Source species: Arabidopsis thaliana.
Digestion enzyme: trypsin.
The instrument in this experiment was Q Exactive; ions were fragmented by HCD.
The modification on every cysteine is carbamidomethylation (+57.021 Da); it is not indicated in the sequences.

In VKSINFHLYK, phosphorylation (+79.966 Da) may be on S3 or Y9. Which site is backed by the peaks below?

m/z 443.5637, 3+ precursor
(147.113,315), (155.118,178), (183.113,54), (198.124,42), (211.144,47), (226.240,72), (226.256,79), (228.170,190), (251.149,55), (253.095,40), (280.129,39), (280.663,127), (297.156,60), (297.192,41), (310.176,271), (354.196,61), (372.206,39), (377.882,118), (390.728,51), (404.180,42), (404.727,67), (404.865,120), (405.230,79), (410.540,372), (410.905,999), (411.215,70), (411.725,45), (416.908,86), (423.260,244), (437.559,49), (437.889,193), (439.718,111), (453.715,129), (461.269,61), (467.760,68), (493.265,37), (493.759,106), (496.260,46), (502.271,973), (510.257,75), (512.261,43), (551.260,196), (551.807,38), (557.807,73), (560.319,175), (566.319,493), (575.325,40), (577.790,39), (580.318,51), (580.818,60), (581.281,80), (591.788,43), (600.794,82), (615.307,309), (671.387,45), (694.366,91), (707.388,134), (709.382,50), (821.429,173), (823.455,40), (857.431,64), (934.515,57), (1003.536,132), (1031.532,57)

It is on S3, making the peptide VKS(ph)INFHLYK. y_2 at 310.176, y_3 at 423.260 and y_4 at 560.319 can be matched with the modification on S3, but not with it on Y9.

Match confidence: near certain
Matched peaks: y_1 at 147.113 | b_2-NH3 at 211.144 | b_2 at 228.170 | int. HL at 251.149 | y_4++ at 280.663 | b_3-H3PO4 at 297.192 | y_2 at 310.176 | y_5++ at 354.196 | b_7-H3PO4++ at 404.727 | y_9+++ at 410.540 | parent-H3PO4+++ at 410.905 | y_6++ at 411.215 | y_3 at 423.260 | parent-H2O+++ at 437.559 | parent-NH3+++ at 437.889 | b_7++ at 453.715 | b_8-H3PO4++ at 461.269 | y_7++ at 467.760 | y_8-H3PO4++ at 502.271 | b_8++ at 510.257 | int. INFH at 512.261 | y_8++ at 551.260 | y_4 at 560.319 | y_9-H3PO4++ at 566.319 | b_9++ at 591.788 | y_9++ at 615.307 | b_6-H3PO4 at 671.387 | y_5 at 707.388 | y_6 at 821.429 | y_7 at 934.515 | y_8-H3PO4 at 1003.536